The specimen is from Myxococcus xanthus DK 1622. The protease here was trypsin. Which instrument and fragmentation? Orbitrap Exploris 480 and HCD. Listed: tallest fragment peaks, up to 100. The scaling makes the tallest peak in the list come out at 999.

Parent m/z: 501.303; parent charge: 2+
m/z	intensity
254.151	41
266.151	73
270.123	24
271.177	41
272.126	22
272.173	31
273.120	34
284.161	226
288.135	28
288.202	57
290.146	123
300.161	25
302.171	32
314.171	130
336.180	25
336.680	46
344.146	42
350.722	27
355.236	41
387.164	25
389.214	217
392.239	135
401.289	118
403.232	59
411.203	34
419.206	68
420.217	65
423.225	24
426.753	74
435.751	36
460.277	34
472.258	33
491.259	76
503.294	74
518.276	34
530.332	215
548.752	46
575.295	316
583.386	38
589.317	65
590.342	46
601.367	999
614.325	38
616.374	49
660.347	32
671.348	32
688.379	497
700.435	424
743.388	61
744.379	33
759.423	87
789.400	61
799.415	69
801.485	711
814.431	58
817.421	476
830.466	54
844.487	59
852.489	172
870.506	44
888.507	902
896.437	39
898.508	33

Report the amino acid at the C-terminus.
R = arginine.

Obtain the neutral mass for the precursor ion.
(m/z − 1.00728) × 2 = 1000.591 Da.

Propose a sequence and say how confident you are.
* ISTVAELIR (confidence 99%)

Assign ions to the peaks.
601.367 [y5] | 888.507 [y8] | 801.485 [y7] | 700.435 [y6] | 284.161 [b3-H2O] | 530.332 [y4] | 392.239 [y7-H2O++] | 401.289 [y3] | 288.202 [y2] | 870.506 [y8-H2O] | 271.177 [y2-NH3] | 435.751 [y8-H2O++] | 302.171 [b3] | 350.722 [y6++]
Another precursor seems to contribute: LAEWLVDR (2+, m/z 501.27): 290.146 [y2] | 314.171 [b3] | 389.214 [y3] | 688.379 [y5] | 817.421 [y6]